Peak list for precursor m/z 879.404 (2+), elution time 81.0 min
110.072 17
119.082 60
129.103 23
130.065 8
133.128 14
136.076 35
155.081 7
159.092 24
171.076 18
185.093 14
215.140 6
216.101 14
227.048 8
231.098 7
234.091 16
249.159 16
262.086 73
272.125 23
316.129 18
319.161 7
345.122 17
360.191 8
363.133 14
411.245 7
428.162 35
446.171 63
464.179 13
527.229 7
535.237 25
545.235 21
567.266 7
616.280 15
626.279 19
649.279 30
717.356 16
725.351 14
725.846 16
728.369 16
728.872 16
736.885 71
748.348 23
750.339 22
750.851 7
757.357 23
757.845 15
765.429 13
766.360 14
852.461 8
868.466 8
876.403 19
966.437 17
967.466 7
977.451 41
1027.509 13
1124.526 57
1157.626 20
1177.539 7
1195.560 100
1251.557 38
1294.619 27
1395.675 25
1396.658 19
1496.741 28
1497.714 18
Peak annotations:
319.161 → y3
535.237 → y5
649.279 → y6
748.348 → y7
876.403 → y8
977.451 → y9
1124.526 → y10
1195.560 → y11
1294.619 → y12
1395.675 → y13
1496.741 → y14
262.086 → b2
363.133 → b3
464.179 → b4
1177.539 → y11-H2O
345.122 → b3-H2O
446.171 → b4-H2O
545.235 → b5-H2O
616.280 → b6-H2O
234.091 → a2
Plausible peptides: {"TC[Carbamidomethyl]TTVAFTQVNSEDKG": "confident, 99%"}
PTMs: carbamidomethylation on C2 | Share of listed intensity explained: 44%

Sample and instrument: The analysed material came from Homo sapiens. The sample: material: cultured cells; method: SILAC triplex (light, medium, heavy), Q Exactive HCD DDA; mixed cell types: embryonic stem cells, embryonic stem cell-derived MSC, bone marrow-derived MSC; extract: chromatin-bound protein fraction; fraction: 2. Dissociation method: HCD.